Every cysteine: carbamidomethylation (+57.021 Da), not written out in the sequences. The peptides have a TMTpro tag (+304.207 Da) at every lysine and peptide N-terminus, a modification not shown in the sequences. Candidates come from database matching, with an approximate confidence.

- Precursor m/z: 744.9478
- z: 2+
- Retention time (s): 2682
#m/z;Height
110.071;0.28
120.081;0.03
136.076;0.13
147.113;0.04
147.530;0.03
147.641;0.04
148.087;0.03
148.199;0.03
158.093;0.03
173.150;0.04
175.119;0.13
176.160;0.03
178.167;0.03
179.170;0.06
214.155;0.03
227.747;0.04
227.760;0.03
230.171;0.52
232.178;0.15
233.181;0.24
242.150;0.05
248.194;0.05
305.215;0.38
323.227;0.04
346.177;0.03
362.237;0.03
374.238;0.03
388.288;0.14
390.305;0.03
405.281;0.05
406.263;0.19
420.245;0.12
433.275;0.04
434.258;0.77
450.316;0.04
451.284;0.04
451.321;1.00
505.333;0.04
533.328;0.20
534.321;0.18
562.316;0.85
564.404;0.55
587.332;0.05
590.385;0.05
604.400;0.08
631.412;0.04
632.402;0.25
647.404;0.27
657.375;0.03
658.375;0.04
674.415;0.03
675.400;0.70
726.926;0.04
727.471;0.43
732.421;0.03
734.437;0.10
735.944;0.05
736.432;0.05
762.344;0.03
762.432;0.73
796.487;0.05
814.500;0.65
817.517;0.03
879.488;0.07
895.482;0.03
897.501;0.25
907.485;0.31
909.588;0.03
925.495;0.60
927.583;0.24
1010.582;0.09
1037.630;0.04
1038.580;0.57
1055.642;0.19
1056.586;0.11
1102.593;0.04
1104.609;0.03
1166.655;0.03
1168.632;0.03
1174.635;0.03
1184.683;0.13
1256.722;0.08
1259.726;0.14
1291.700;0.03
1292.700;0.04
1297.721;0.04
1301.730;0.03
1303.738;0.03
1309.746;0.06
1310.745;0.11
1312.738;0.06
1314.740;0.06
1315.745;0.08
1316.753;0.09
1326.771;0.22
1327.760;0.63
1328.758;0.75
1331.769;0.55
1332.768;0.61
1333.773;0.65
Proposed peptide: EQLSYLK
Confidence: 0.99
PTMs: only the fixed ones
Formula: C56[13C]14H115N11[15N]4O19
Calculated mass: 1487.8845 Da
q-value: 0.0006
From protein: Cysteine-rich protein 2-binding protein (KAT14, Q9H8E8)
Taxon: Homo sapiens
Order not fixed by the main ion series: none
Fragment matches: 451.32 = y1, 562.32 = b2, 434.26 = b1, 762.43 = b4, 675.40 = b3, 814.50 = y4, 925.50 = b5, 1038.58 = b6, 564.40 = y2, 727.47 = y3, 305.22 = tag ion, 907.49 = b5-H2O, 647.40 = a3, 897.50 = a5, 927.58 = y5, 406.26 = a1, 1055.64 = y6, 534.32 = a2, 136.08 = immonium Y, 734.44 = a4, 1010.58 = a6, 736.43 = prec-NH3^2, 735.94 = prec-H2O^2, 796.49 = y4-H2O, 242.15 = int. QL, 1037.63 = y6-H2O, 658.38 = b3-NH3, 214.16 = int. QL-CO

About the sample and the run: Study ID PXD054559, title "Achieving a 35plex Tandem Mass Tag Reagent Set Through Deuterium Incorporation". Biological source: Homo sapiens. Experimental condition: material: cells. Protease used: trypsin. Precursors were fragmented using HCD.